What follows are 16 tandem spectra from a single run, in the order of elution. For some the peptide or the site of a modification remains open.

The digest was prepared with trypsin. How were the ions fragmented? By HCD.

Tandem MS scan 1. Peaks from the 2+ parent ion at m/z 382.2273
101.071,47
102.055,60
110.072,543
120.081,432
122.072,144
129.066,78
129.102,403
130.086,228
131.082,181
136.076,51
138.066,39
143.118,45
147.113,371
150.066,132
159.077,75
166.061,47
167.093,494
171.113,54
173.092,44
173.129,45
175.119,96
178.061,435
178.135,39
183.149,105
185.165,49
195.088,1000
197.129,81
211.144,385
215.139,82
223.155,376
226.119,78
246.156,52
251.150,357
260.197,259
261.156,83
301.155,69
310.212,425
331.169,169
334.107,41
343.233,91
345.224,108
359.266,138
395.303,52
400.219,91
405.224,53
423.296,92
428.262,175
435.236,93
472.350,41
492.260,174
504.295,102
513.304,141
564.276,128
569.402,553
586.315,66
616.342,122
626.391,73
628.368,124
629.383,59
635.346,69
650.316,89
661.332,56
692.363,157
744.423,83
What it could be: {"HIIVD(-h2o)GK": 0.85, "something unlisted": 0.15}
Mods: dehydration on D5
Calculated monoisotopic mass: 762.4388 Da
Backbone bonds with an ion: 5 of 6
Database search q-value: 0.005
Ion assignments:
- y1, 147.113
- y3, 301.155
- y4, 400.219
- y5, 513.304
- y6, 626.391
- b2, 251.150
- y1-H2O, 129.102
- y1-NH3, 130.086
- a2, 223.155
- imm. H, 110.072

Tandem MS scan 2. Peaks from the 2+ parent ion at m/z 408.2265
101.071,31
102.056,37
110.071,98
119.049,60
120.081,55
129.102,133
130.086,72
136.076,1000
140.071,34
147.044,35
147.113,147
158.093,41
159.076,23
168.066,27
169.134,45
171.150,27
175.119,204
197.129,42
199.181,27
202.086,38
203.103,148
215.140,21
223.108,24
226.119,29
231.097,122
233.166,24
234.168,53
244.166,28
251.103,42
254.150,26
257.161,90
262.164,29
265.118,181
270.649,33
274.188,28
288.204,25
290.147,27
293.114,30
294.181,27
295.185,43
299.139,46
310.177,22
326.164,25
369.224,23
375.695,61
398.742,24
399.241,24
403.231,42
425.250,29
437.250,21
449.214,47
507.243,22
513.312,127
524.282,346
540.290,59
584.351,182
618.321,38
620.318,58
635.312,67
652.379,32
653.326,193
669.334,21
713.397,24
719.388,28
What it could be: {"TEAPQLR with an M+1 precursor": 0.95}
Mods: none
Calculated monoisotopic mass: 813.4345 Da
Backbone bonds with an ion: 5 of 6
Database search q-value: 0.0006
From protein: non-specific serine/threonine protein kinase (FOB64_000203, A0A8H6C375)
Ion assignments:
- y1, 175.119
- y2, 288.204
- y4, 513.312
- y4(2+), 257.161
- y5, 584.351
- y6, 713.397
- b2, 231.097
- y1-NH3, 158.093
- a2, 203.103
- imm. Q, 101.071
- imm. E, 102.056

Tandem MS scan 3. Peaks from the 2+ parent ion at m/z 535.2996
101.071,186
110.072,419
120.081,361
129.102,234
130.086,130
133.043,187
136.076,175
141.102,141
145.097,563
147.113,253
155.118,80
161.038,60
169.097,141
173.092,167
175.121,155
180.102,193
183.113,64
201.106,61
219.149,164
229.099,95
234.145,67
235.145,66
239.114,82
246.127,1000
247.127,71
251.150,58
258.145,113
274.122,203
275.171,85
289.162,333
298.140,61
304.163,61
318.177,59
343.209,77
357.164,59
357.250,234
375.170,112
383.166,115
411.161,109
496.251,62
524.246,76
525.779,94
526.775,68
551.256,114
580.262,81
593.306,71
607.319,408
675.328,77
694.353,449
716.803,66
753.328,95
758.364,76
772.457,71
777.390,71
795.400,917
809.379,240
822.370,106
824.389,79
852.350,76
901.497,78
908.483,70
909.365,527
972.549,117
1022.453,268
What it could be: {"PAESQSIPIK": 0.85, "something unlisted": 0.15}
Mods: none
Calculated monoisotopic mass: 1068.5815 Da
Backbone bonds with an ion: 4 of 9
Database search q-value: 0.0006
Ion assignments:
- y1, 147.113
- y3, 357.250
- y7, 772.457
- y8, 901.497
- b2, 169.097
- b3, 298.140
- y1-H2O, 129.102
- y1-NH3, 130.086
- a2, 141.102
- imm. Q, 101.071

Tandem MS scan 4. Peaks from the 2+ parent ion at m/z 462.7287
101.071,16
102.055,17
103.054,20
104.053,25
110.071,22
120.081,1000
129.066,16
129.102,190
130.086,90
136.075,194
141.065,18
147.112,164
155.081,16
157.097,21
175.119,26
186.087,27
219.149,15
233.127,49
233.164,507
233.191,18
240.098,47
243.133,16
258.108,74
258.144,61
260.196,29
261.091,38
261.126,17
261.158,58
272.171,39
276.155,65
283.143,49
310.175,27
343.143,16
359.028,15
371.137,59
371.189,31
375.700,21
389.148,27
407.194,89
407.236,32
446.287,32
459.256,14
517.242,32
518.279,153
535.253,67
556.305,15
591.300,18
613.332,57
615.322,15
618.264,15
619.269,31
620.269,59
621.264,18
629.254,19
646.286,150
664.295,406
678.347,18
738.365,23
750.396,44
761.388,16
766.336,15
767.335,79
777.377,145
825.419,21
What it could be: {"FIEQMEK": 0.99}
Mods: none
Calculated monoisotopic mass: 923.4423 Da
Backbone bonds with an ion: 6 of 6
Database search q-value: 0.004
Ion assignments:
- y1, 147.112
- y2, 276.155
- y3, 407.194
- y4, 535.253
- y5, 664.295
- y6, 777.377
- b2, 261.158
- y1-H2O, 129.102
- y1-NH3, 130.086
- y2-H2O, 258.144
- y4-H2O, 517.242
- y5-H2O, 646.286
- a2, 233.164
- internal EQ-H2O, 240.098
- internal IE, 243.133
- internal EQ, 258.108
- internal ME, 261.091
- internal EQM-H2O, 371.137
- internal IEQ, 371.189
- internal EQM, 389.148
- imm. Q, 101.071
- imm. E, 102.055
- imm. M, 104.053
- imm. F, 120.081

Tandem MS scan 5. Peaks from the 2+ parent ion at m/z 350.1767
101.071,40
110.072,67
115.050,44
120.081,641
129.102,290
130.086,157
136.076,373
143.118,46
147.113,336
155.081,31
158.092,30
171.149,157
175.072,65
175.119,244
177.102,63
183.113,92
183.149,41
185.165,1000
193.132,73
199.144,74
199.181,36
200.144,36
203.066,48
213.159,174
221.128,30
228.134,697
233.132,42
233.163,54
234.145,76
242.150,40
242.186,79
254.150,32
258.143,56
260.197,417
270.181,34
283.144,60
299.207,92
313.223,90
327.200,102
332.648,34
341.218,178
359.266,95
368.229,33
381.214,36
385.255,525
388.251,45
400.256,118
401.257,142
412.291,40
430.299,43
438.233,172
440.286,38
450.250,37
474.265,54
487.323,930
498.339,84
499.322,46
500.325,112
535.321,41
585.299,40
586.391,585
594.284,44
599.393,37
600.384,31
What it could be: {"GGFGFSK": 0.75, "something unlisted": 0.25}
Ion assignments:
- y1, 147.113
- y2, 234.145
- y3, 381.214
- y4, 438.233
- y5, 585.299
- b2, 115.050
- y1-H2O, 129.102
- y1-NH3, 130.086
- imm. F, 120.081

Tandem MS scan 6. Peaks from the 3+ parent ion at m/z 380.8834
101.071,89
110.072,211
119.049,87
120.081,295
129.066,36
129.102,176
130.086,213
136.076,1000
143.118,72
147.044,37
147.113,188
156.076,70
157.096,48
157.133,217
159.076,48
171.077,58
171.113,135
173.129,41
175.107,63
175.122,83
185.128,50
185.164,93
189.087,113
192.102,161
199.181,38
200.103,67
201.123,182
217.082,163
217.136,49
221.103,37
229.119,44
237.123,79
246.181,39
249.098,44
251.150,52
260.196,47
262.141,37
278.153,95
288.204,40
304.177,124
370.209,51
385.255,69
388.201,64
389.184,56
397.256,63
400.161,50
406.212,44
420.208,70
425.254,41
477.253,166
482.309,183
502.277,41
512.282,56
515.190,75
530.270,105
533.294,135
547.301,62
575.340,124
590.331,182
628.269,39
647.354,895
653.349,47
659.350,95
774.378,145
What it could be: {"RFPEQPPLR with an M+1 precursor": 0.90}
Mods: none
Calculated monoisotopic mass: 1138.6247 Da
Backbone bonds with an ion: 6 of 8
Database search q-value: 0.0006
Ion assignments:
- y2, 288.204
- y3, 385.255
- y4, 482.309
- y6(2+), 370.209
- b2, 304.177
- b4, 530.270
- a4, 502.277
- imm. Q, 101.071
- imm. F, 120.081

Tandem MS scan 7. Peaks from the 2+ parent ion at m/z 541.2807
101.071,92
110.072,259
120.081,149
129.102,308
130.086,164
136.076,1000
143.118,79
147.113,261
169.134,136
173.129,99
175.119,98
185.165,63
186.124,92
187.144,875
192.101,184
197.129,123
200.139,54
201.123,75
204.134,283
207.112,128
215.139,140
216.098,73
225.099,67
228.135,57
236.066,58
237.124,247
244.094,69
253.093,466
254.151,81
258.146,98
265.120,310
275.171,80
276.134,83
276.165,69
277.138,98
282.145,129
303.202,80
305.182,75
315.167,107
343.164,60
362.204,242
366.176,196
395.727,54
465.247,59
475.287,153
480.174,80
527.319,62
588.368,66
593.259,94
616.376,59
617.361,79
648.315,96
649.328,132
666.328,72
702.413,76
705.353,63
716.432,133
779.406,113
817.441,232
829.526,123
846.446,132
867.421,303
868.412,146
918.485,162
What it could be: {"YTDNLIGTGK": 0.99}
Mods: none
Calculated monoisotopic mass: 1080.5451 Da
Backbone bonds with an ion: 9 of 9
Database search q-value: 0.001
Ion assignments:
- y1, 147.113
- y2, 204.134
- y3, 305.182
- y4, 362.204
- y5, 475.287
- y6, 588.368
- y7, 702.413
- y8, 817.441
- y9, 918.485
- b2, 265.120
- y1-H2O, 129.102
- y1-NH3, 130.086
- y2-H2O, 186.124
- a2, 237.124
- internal GTG, 216.098
- internal DNL, 343.164
- imm. Y, 136.076

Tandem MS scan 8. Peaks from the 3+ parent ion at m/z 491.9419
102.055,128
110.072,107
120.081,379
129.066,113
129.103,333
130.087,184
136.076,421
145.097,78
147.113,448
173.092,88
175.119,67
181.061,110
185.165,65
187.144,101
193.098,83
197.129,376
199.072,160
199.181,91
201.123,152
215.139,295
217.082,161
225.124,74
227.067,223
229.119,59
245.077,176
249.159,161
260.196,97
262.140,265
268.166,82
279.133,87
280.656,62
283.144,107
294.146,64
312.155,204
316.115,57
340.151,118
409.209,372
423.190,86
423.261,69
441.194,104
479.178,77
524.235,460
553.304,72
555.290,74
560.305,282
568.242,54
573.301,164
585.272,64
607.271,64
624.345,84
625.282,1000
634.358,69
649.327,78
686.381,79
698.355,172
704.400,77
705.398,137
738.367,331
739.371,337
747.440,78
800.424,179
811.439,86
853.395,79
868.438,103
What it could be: {"RLDTSINLPTNTK with an M+1 precursor": 0.80, "something unlisted": 0.20}
Ion assignments:
- y1, 147.113
- y5, 560.305
- y5(2+), 280.656
- b5, 573.301
- b6, 686.381
- b7, 800.424
- y1-H2O, 129.103
- y1-NH3, 130.087
- y3-NH3(2+), 173.092
- b5-H2O, 555.290

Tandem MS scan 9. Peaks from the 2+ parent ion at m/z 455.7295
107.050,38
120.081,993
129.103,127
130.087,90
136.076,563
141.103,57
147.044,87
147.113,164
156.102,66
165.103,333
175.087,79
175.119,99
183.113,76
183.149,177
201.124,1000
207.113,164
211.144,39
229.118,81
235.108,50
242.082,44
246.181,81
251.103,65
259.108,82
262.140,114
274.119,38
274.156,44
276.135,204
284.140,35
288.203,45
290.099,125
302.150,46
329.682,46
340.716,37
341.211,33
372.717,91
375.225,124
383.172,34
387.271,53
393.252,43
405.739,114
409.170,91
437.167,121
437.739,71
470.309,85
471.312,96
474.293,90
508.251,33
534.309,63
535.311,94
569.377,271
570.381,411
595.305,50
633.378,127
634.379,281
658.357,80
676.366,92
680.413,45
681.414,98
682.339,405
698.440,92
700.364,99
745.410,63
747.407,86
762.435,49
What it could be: {"DISSDFVK": 0.70, "something unlisted": 0.30}
Ion assignments:
- y1, 147.113
- y2, 246.181
- y3, 393.252
- y5, 595.305
- y6, 682.339
- b2, 229.118
- y1-H2O, 129.103
- y1-NH3, 130.087
- a2, 201.124
- internal SSD, 290.099
- internal SSDF, 437.167
- imm. F, 120.081

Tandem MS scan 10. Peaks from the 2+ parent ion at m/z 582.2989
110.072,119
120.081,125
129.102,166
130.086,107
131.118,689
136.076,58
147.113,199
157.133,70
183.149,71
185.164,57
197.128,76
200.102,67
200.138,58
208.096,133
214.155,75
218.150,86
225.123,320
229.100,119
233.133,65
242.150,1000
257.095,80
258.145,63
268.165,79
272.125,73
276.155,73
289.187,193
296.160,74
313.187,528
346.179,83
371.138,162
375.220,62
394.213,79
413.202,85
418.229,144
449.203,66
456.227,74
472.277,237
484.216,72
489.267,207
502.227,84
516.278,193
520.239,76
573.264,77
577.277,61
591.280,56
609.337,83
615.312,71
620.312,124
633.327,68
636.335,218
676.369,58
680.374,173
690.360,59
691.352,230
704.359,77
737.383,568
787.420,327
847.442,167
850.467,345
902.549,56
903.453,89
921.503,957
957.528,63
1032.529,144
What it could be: {"C(pyrocam)LNIAHPVEK": 0.40, "something unlisted": 0.60}
Ion assignments:
- y1, 147.113
- y2, 276.155
- y3, 375.220
- y4, 472.277
- y5, 609.337
- y6, 680.374
- b2, 257.095
- b3, 371.138
- b4, 484.216
- y1-H2O, 129.102
- y1-NH3, 130.086
- y2-H2O, 258.145
- a2, 229.100
- a4, 456.227
- imm. H, 110.072

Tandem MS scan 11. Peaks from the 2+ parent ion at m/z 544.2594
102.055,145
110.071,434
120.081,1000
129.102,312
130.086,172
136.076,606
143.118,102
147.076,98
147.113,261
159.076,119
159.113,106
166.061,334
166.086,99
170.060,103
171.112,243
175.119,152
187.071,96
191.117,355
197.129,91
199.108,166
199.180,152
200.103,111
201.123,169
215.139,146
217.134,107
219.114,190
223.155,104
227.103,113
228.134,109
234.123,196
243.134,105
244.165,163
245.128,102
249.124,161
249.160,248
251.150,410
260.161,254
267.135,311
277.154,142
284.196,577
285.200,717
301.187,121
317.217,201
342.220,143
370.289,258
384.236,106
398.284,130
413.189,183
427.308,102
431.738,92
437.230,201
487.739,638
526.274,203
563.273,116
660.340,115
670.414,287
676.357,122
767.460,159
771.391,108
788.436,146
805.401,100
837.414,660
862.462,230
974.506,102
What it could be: unidentified

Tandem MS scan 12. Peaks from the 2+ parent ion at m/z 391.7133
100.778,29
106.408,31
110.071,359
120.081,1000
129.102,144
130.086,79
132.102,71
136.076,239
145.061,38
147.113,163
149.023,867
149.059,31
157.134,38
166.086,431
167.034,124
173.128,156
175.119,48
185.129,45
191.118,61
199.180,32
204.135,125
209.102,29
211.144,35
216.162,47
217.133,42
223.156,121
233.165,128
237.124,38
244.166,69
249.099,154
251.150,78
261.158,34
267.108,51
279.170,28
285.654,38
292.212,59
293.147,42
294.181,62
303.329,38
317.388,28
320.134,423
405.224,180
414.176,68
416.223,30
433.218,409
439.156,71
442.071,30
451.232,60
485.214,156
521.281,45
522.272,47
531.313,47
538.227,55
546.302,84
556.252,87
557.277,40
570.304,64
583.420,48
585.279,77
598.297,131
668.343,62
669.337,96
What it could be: {"LFNFGGK": 0.65, "something unlisted": 0.35}
Ion assignments:
- y1, 147.113
- y2, 204.135
- y6, 669.337
- b2, 261.158
- b4, 522.272
- y1-H2O, 129.102
- y1-NH3, 130.086
- a2, 233.165
- imm. F, 120.081

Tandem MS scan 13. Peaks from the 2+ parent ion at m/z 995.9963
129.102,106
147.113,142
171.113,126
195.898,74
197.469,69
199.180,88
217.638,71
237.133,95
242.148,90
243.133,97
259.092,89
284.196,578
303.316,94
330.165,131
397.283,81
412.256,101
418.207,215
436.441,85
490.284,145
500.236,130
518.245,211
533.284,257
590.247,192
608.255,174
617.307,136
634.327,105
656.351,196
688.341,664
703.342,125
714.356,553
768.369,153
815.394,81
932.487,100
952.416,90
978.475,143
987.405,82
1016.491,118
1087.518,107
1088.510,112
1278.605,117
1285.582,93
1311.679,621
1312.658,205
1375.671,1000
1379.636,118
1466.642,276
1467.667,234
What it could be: {"GLILQSYEANSTPAQHVY": 0.99}
Mods: none
Calculated monoisotopic mass: 1989.9796 Da
Backbone bonds with an ion: 11 of 17
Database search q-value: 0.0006
Ion assignments:
- y3, 418.207
- y5, 617.307
- y6, 714.356
- y7, 815.394
- y9, 1016.491
- y10, 1087.518
- y12, 1379.636
- y13, 1466.642
- b2, 171.113
- b3, 284.196
- b4, 397.283
- y9-NH3(2+), 500.236
- internal PAQHV, 533.284

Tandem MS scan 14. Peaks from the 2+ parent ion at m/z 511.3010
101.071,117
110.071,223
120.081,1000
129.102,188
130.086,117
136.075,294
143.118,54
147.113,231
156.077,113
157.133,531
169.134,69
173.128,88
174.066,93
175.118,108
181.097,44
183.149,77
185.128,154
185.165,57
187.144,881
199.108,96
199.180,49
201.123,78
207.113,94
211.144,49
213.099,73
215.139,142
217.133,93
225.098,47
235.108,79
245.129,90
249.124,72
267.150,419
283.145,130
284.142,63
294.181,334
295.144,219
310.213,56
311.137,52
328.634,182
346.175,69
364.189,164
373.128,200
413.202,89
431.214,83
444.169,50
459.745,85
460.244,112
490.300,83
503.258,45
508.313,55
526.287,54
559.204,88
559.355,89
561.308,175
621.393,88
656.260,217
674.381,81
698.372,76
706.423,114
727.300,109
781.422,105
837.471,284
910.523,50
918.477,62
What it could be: {"ALSELTIFK": 0.99}
Mods: none
Calculated monoisotopic mass: 1020.5855 Da
Backbone bonds with an ion: 5 of 8
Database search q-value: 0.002
Ion assignments:
- y1, 147.113
- y2, 294.181
- y4, 508.313
- y5, 621.393
- y7, 837.471
- b2, 185.128
- y1-H2O, 129.102
- y1-NH3, 130.086
- y4-H2O, 490.300
- a2, 157.133
- internal SELT, 431.214
- imm. F, 120.081

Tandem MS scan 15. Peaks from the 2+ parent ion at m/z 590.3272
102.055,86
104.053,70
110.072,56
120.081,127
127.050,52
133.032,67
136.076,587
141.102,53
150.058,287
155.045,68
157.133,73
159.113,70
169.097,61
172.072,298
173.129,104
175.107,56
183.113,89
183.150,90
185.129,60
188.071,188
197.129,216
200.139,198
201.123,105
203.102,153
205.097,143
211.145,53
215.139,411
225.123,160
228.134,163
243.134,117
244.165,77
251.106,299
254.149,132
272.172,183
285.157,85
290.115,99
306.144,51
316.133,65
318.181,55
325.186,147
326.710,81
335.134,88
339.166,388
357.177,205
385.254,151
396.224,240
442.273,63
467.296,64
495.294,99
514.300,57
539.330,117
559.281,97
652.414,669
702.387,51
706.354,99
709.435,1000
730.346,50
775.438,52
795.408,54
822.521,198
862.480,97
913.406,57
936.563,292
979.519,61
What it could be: {"LSALSGHPVIW": 0.80, "something unlisted": 0.20}
Ion assignments:
- y1, 205.097
- y2, 318.181
- y4, 514.300
- y7, 795.408
- b2, 201.123
- b9, 862.480
- b2-H2O, 183.113
- b3-H2O, 254.149
- a2, 173.129
- a3, 244.165
- imm. H, 110.072

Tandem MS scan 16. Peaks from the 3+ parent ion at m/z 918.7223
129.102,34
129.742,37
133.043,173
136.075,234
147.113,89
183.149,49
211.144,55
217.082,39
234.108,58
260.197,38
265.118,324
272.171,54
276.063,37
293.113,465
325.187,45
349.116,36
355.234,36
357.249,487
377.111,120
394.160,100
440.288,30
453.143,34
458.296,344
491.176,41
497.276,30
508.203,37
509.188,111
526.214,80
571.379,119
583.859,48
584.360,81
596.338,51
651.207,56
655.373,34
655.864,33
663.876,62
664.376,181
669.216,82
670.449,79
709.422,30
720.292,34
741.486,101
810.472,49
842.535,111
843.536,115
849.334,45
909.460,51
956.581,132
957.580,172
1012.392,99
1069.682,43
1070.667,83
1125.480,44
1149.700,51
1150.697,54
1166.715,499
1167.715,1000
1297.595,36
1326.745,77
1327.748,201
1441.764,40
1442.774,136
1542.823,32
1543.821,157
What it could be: {"ATLDNPDEDEISDDVIYEC(cam)C(cam)GAPR": 0.60, "something unlisted": 0.40}
Ion assignments:
- y2, 272.171
- y6, 720.292
- y7, 849.334
- y8, 1012.392
- y9, 1125.480
- imm. C(cam), 133.043
- imm. Y, 136.075